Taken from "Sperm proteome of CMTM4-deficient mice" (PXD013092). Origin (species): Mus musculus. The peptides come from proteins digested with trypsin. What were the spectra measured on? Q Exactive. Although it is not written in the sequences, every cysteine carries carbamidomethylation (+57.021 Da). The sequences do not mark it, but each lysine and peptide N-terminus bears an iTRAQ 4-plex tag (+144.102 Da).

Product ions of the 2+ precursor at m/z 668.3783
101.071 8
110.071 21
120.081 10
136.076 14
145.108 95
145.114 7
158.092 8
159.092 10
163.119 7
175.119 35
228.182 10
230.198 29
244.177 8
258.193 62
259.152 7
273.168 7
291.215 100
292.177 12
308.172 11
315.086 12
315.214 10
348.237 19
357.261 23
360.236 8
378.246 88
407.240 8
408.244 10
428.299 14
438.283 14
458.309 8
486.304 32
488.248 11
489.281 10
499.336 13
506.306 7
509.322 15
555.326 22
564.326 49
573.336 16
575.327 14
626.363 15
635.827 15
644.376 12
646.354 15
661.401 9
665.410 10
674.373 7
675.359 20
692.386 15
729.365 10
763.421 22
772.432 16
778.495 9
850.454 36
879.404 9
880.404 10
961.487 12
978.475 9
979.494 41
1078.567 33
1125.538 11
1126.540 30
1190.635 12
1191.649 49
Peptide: LVESAQWSK
Est. probability: 99%
Alternatives: none
Modified residues: only the fixed ones; Chemical formula: C55[13C]6H98N14[15N]2O17; Theoretical neutral mass: 1334.7438 Da; Backbone bonds with an ion: 8 of 8; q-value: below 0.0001; Protein: Maestro heat-like repeat family member 4 (Mroh4, G3X8W1); Protein's organism: Mus musculus; Precursor neutral mass: 1334.742 Da
Fragment matches: y1+ at 291.215, cleaved tag at 145.108, y2+ at 378.246, b1+ at 258.193, y3+ at 564.326, y7+ at 979.494, y6+ at 850.454, y8+ at 1078.567, b3+ at 486.304, a1+ at 230.198, b2+ at 357.261, y5+ at 763.421, b4-H2O+ at 555.326, y4-NH3+ at 675.359, b4+ at 573.336, b6+ at 772.432, b5-H2O+ at 626.363, y4+ at 692.386, b5+ at 644.376, y7-H2O+ at 961.487, Imm-W at 159.092, y2-H2O+ at 360.236, Imm-Q at 101.071, a3+ at 458.309, y4-H2O+ at 674.373